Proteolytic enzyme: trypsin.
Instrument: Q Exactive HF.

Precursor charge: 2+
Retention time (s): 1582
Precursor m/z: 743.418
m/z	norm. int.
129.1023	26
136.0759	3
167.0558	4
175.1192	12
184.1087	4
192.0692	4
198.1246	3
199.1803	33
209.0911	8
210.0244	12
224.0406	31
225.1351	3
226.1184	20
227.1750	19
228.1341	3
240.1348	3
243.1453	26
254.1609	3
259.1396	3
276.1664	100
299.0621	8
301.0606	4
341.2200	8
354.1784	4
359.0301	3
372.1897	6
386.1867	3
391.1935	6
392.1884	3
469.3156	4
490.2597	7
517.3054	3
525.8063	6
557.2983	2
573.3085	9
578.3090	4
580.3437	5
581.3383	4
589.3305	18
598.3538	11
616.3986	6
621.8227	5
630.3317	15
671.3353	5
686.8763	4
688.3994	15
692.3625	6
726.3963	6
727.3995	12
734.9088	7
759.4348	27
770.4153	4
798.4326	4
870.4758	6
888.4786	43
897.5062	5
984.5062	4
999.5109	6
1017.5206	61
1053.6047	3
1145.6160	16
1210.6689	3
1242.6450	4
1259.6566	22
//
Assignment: LINKEEAVVVDTR
How sure: 0.99
Lower-ranked matches: nothing close
Bonds covered: 12 of 12
Measured neutral mass: 1484.821 Da
Labelled peaks: 276.1664 = y2, 1017.5206 = y9, 888.4786 = y8, 199.1803 = a2, 759.4348 = y7, 243.1453 = NK internal, 1259.6566 = y11, 227.1750 = b2, 589.3305 = y5, 1145.6160 = y10, 688.3994 = y6, 630.3317 = y11++, 175.1192 = y1, 727.3995 = b6, 598.3538 = b5, 573.3085 = y10++, 341.2200 = b3, 490.2597 = y4, 734.9088 = prec-NH3++, 391.1935 = y3, 870.4758 = y8-H2O, 372.1897 = NKE internal, 999.5109 = y9-H2O, 580.3437 = b5-H2O, 621.8227 = y11-NH3++, 897.5062 = b8, 1242.6450 = y11-NH3, 686.8763 = y12++, 798.4326 = b7, 354.1784 = NKE-H2O internal, 469.3156 = b4, 228.1341 = IN internal, 1210.6689 = b11, 259.1396 = y2-NH3